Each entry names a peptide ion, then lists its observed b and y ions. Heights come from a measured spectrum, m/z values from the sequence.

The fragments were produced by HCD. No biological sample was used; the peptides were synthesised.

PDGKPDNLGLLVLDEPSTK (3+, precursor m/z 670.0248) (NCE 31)
[147.113:7] "y(1)"
[213.087:13] "b(2)"
[248.160:10] "y(2)"
[270.108:5] "b(3)"
[335.193:5] "y(3)"
[362.667:2] "b(7)^2"
[395.203:2] "y(7)^2"
[398.203:15] "b(4)"
[419.209:6] "b(8)^2"
[432.245:86] "y(4)"
[444.737:3] "y(8)^2"
[447.719:22] "b(9)^2"
[495.256:7] "b(5)"
[504.261:44] "b(10)^2"
[560.803:18] "b(11)^2"
[561.288:43] "y(5)"
[610.338:10] "b(12)^2"
[676.315:63] "y(6)"
[724.326:8] "b(7)"
[789.399:100] "y(7)"
[837.410:7] "b(8)"
[888.467:78] "y(8)"
[894.432:33] "b(9)"
[898.494:2] "y(17)^2"
[956.007:2] "y(18)^2"
[1001.551:32] "y(9)"
[1007.516:43] "b(10)"
[1114.635:5] "y(10)"
[1120.600:14] "b(11)"
[1171.657:10] "y(11)"
[1219.668:3] "b(12)"

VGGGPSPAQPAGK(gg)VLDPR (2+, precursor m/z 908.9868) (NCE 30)
[175.119:2] "y(1)"
[271.140:2] "b(4)"
[272.172:100] "y(2)"
[387.199:1] "y(3)"
[455.225:3] "b(6)"
[599.351:3] "y(5)"
[623.315:3] "b(8)"
[681.878:6] "y(12)^2"
[751.373:10] "b(9)"
[773.920:3] "y(14)^2"
[802.431:2] "y(15)^2"
[830.942:2] "y(16)^2"
[859.453:2] "y(17)^2"
[898.510:4] "y(7)"
[919.463:2] "b(11)"
[969.548:2] "y(8)"
[1066.600:39] "y(9)"
[1194.659:5] "y(10)"
[1218.623:2] "b(13)"
[1265.696:2] "y(11)"
[1362.749:10] "y(12)"
[1449.781:1] "y(13)"
[1545.802:6] "b(16)"

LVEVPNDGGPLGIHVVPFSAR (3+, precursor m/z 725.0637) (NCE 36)
[175.119:11] "y(1)"
[213.160:100] "b(2)"
[246.156:3] "y(2)"
[333.188:4] "y(3)"
[342.202:64] "b(3)"
[441.271:2] "b(4)"
[456.756:9] "y(8)^2"
[480.257:4] "y(4)"
[541.809:4] "y(10)^2"
[577.309:81] "y(5)"
[646.877:10] "y(12)^2"
[675.388:5] "y(13)^2"
[676.378:39] "y(6)"
[703.899:13] "y(14)^2"
[761.412:7] "y(15)^2"
[775.446:24] "y(7)"
[818.434:8] "y(16)^2"
[824.415:2] "b(8)"
[866.960:23] "y(17)^2"
[912.505:42] "y(8)"
[916.494:2] "y(18)^2"
[1025.589:8] "y(9)"
[1030.550:1] "y(20)^2"
[1082.611:22] "y(10)"
[1195.695:3] "y(11)"
[1292.747:7] "y(12)"
[1349.769:3] "y(13)"
[1406.790:4] "y(14)"
[1521.817:2] "y(15)"
[1635.860:2] "y(16)"

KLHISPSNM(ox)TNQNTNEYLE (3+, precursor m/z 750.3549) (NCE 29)
[148.060:100] "y(1)"
[242.186:6] "b(2)"
[261.145:71] "y(2)"
[379.245:9] "b(3)"
[439.248:3] "b(8)^2"
[492.329:21] "b(4)"
[512.766:12] "b(9)^2"
[563.290:3] "b(10)^2"
[579.361:21] "b(5)"
[620.311:6] "b(11)^2"
[684.340:12] "b(12)^2"
[741.362:32] "b(13)^2"
[763.446:3] "b(7)"
[791.886:15] "b(14)^2"
[848.907:18] "b(15)^2"
[877.489:6] "b(8)"
[913.429:88] "b(16)^2"
[994.960:35] "b(17)^2"
[1051.502:9] "b(18)^2"
[1060.981:9] "y(18)^2"
[1239.615:3] "b(11)"

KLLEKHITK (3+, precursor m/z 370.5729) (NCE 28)
[147.113:44] "y(1)"
[242.186:5] "b(2)"
[248.160:49] "y(2)"
[249.655:54] "y(4)^2"
[313.703:14] "y(5)^2"
[355.270:5] "b(3)"
[361.245:36] "y(3)"
[378.224:5] "y(6)^2"
[434.766:85] "y(7)^2"
[482.303:19] "b(8)^2"
[484.313:7] "b(4)"
[491.308:100] "y(8)^2"
[498.303:42] "y(4)"
[612.408:5] "b(5)"
[626.398:34] "y(5)"
[755.441:68] "y(6)"
[868.525:20] "y(7)"

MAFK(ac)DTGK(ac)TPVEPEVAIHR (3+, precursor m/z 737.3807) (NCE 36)
[175.119:18] "y(1)"
[203.085:8] "b(2)"
[312.178:8] "y(2)"
[350.153:3] "b(3)"
[411.235:12] "y(7)^2"
[425.262:7] "y(3)"
[496.299:14] "y(4)"
[520.259:2] "b(4)"
[595.367:22] "y(5)"
[635.286:7] "b(5)"
[724.410:12] "y(6)"
[793.355:3] "b(7)"
[821.463:100] "y(7)"
[950.505:29] "y(8)"
[963.460:3] "b(8)"
[1049.574:9] "y(9)"
[1146.627:46] "y(10)"
[1247.674:3] "y(11)"

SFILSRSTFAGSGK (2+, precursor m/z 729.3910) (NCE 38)
[147.113:53] "y(1)"
[204.134:78] "y(2)"
[235.108:100] "b(2)"
[291.166:48] "y(3)"
[348.188:82] "y(4)"
[419.225:30] "y(5)"
[461.276:5] "b(4)"
[548.308:4] "b(5)"
[555.801:6] "b(10)^2"
[566.293:14] "y(6)"
[612.341:11] "y(12)^2"
[667.341:4] "y(7)"
[685.875:7] "y(13)^2"
[704.409:13] "b(6)"
[754.373:7] "y(8)"
[791.441:6] "b(7)"
[892.489:14] "b(8)"
[910.474:8] "y(9)"
[997.506:44] "y(10)"
[1039.557:20] "b(9)"
[1110.594:72] "b(10)"
[1167.616:25] "b(11)"
[1223.674:32] "y(12)"
[1254.648:11] "b(12)"
[1311.669:13] "b(13)"

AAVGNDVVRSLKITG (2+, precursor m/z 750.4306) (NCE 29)
[143.081:10] "b(2)"
[177.087:8] "y(2)"
[242.150:9] "b(3)"
[290.171:6] "y(3)"
[299.171:4] "b(4)"
[413.214:2] "b(5)"
[418.266:10] "y(4)"
[441.743:1] "b(9)^2"
[485.259:3] "b(10)^2"
[528.241:5] "b(6)"
[601.349:3] "y(11)^2"
[605.849:16] "b(12)^2"
[618.382:2] "y(6)"
[627.310:3] "b(7)"
[629.859:14] "y(12)^2"
[662.391:100] "b(13)^2"
[679.394:23] "y(13)^2"
[712.915:28] "b(14)^2"
[714.912:6] "y(14)^2"
[726.378:2] "b(8)"
[774.483:6] "y(7)"
[873.552:7] "y(8)"
[882.479:5] "b(9)"
[972.620:6] "y(9)"
[1082.595:35] "b(11)"
[1087.647:5] "y(10)"
[1201.690:5] "y(11)"
[1210.690:15] "b(12)"
[1258.711:18] "y(12)"
[1323.774:2] "b(13)"
[1357.780:3] "y(13)"